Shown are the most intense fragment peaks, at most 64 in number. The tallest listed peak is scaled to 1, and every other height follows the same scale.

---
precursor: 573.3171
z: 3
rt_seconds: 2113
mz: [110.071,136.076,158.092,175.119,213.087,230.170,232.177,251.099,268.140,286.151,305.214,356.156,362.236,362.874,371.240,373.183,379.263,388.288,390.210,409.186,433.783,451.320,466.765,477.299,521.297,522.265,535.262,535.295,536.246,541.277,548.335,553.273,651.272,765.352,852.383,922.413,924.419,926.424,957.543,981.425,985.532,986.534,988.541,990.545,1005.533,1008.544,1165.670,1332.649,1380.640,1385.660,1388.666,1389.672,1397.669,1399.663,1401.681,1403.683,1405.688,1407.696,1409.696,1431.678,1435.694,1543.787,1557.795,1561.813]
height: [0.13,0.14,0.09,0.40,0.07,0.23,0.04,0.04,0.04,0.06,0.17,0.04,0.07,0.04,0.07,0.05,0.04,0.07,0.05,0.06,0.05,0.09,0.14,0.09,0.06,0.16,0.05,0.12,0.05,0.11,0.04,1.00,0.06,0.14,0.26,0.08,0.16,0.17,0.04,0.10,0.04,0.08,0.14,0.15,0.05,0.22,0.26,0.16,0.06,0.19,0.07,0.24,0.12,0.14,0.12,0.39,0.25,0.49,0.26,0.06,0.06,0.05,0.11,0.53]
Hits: {"(+304.21)-K(+304.21)ESPDYSQR": "high, 99%"}
Error: +0.2 ppm
Bonds covered: 6 of 8
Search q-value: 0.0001
Protein: Cysteine sulfinic acid decarboxylase (Csad, Q9DBE0)
Species: Mus musculus
Precursor neutral mass: 1716.929 Da
Residues the ladder does not order: P4-D5, S7-Q8
Fragment ions: 175.119 -> y1, 390.210 -> y3, 553.273 -> y4, 765.352 -> y6, 852.383 -> y7, 981.425 -> y8, 433.783 -> b2^2+, 477.299 -> b3^2+, 1165.670 -> b5, 158.092 -> y1-17, 286.151 -> y2-17, 373.183 -> y3-17, 535.262 -> y4-18, 536.246 -> y4-17, 651.272 -> y5-17, 136.076 -> imm(Y), 305.214 -> cleaved tag

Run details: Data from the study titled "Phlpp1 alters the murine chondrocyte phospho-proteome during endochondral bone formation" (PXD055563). Sample origin: Mus musculus. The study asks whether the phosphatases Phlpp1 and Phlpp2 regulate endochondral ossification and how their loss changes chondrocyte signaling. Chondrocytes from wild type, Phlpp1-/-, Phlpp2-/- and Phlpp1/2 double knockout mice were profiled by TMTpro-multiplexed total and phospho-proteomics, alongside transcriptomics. Recorded for this sample: material: chondrocytes; extract: total protein (unenriched); fraction: 04. Digestion enzyme: trypsin. Instrument = Orbitrap Fusion Lumos.